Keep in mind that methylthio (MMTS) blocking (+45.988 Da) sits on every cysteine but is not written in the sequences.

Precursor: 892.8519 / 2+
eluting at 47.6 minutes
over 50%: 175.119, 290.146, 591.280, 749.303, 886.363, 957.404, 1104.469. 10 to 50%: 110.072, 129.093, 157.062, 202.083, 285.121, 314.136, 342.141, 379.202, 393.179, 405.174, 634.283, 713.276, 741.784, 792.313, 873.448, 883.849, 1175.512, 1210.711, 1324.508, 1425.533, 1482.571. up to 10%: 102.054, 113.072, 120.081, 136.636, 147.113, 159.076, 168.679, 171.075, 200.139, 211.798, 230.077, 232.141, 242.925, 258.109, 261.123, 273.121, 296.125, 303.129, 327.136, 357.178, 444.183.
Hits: {"NSTGTCAFAHDQTDDR": 0.99}
Modifications: only the fixed ones
Calculated mass: 1783.6890 Da
Error: +0.1 ppm
Matched intensity: 74%
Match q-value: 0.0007
From protein: BTB domain-containing protein (KCTD12B, A0A1L1RYG0)
Protein positions: 266-281
Protein's organism: Gallus gallus
Precursor neutral mass: 1783.689 Da
Order taken from the database: N1-S2, Q12-T13
Ion assignments: 110.072 imm H; 120.081 imm F; 159.076 internal-TG; 175.119 y1; 202.083 b2; 273.121 y2-NH3; 285.121 b3-H2O; 290.146 y2; 303.129 b3; 342.141 b4-H2O; 405.174 y3; 634.283 y5; 713.276 y12++; 741.784 y13++; 749.303 y6; 792.313 y14++; 883.849 precursor-H2O++; 886.363 y7; 957.404 y8; 1104.469 y9; 1175.512 y10; 1324.508 y11; 1425.533 y12; 1482.571 y13

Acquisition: Sample from Gallus gallus. Conditions of this sample: strain: specific-pathogen-free White Leghorn; material: spleen; time: 4 days post-infection. The digest was prepared with trypsin. Tandem mass spectra were obtained on Q Exactive.